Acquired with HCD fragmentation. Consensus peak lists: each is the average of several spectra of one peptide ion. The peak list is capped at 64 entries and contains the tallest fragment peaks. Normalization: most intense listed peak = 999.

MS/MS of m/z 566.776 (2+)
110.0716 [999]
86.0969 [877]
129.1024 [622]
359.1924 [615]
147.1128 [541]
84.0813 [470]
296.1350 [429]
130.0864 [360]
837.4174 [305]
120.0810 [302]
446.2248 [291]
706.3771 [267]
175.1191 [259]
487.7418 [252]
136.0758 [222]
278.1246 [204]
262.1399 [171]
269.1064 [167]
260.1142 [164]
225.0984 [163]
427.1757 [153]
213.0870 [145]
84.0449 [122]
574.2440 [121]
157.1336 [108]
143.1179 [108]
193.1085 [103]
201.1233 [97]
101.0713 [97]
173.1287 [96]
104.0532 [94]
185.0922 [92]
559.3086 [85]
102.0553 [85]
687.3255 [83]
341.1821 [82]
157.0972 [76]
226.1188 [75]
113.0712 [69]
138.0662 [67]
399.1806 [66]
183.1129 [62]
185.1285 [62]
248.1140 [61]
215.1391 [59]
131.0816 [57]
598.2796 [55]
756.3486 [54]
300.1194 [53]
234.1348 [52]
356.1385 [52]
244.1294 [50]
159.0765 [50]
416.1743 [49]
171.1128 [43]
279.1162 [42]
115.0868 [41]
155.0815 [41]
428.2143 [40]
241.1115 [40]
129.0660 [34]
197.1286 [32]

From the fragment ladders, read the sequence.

The precursor, m/z 566.776 with charge state 2+, has neutral mass 1131.537 Da.

The y ladder begins at 19.018 (water plus a proton) and is read from the C-terminus:
y1 147.1128: +128.0950 = K
y2 262.1399: +115.0271 = D
y3 359.1924: +97.0525 = P
y4 446.2248: +87.0324 = S
y5 559.3086: +113.0838 = L/I
y6 706.3771: +147.0685 = F
y7 837.4174: +131.0403 = M
Between the last y ion and the whole peptide (MH+): 295.13 = residues left unassigned

b series | from N-terminus | start H+ (1.007):
b2 159.0765: +158.0692 = a mass that would fit A + S, or G + T
b3 296.1350: +137.0585 = H
b4 427.1757: +131.0407 = M
b5 574.2440: +147.0683 = F
b6 687.3255: +113.0815 = L/I

From these steps alone: {158.0692}HMFLSPDK. Leu and Ile weigh the same, so both are written L.

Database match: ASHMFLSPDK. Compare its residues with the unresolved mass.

AS accounts for the 158.0692 gap (calc. 158.069).
Calculated mass 1131.538 Da; observed 1131.537 Da.

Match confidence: firm, 99%
What each peak is: 110.0716 is immonium H, 86.0969 is immonium L/I, 129.1024 is y1-H2O, 359.1924 is y3, 147.1128 is y1, 84.0813 is immonium K-NH3, 296.1350 is b3, 130.0864 is y1-NH3, 837.4174 is y7, 120.0810 is immonium F, 446.2248 is y4, 706.3771 is y6, 487.7418 is y8^2+, 278.1246 is b3-H2O, 262.1399 is y2, 269.1064 is int. HM, 225.0984 is int. SH, 427.1757 is b4, 213.0870 is int. PD, 574.2440 is b5, 201.1233 is int. LS, 173.1287 is int. LS-CO, 104.0532 is immonium M, 185.0922 is int. SP, 559.3086 is y5, 687.3255 is b6, 341.1821 is y3-H2O, 157.0972 is int. SP-CO, 399.1806 is a4, 183.1129 is int. LS-H2O, 131.0816 is a2, 756.3486 is b7-H2O, 300.1194 is int. SPD, 356.1385 is int. SHM, 244.1294 is y2-H2O, 159.0765 is b2, 416.1743 is int. HMF, 279.1162 is int. MF, 428.2143 is y4-H2O, 241.1115 is int. HM-CO